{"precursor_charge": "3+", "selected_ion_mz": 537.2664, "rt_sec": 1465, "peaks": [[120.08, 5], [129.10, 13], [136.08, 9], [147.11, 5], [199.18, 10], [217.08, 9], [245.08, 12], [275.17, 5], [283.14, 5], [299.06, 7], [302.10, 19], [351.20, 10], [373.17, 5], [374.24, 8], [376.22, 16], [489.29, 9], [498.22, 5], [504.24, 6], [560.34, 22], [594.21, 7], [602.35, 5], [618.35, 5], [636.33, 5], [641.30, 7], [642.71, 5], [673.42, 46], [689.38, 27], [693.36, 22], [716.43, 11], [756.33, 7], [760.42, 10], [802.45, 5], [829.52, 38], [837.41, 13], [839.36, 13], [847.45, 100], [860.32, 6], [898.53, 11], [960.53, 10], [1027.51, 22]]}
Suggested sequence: FKPDLGDGSGVADGFK [0.90]
Mods: none | Formula: C72H108N18O24 | Calculated mass: 1608.7784 Da | Precursor error: -0.6 ppm | Explained intensity: 13% | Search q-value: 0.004 | From protein: ribose-phosphate diphosphokinase (PPAR00522_LOCUS17042, A0A7S0YMS6) | Neutral mass: 1608.777 Da | Residues the ladder does not order: F1-D7, G8-S9, V11-D13, G14-F15
What each peak is:
y1+ +K 147.11
y3+ +GF 351.20
y6+ +VAD 636.33
y7+ +G 693.36
y9+ +GS 837.41
y1-H2O+ 129.10
Imm-F 120.08
Probably mixed in: DEGVLAITAGK, 2+, precursor 537.30. Ions: b2+ 245.08, y3+ 275.17, b3+ 302.10, y4+ 376.22, y6+ 560.34, y7+ 673.42, y9+ 829.52

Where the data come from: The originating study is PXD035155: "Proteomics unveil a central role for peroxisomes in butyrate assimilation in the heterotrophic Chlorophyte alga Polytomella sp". Sample source (organism): Polytomella sp. SAG 198.80. Sample details: strain: SAG 198.80; material: cells; medium: HAP medium with acetate (1 gC/L); time: exponential growth phase. Enzyme used for proteolysis: trypsin. Spectra from Q Exactive HF.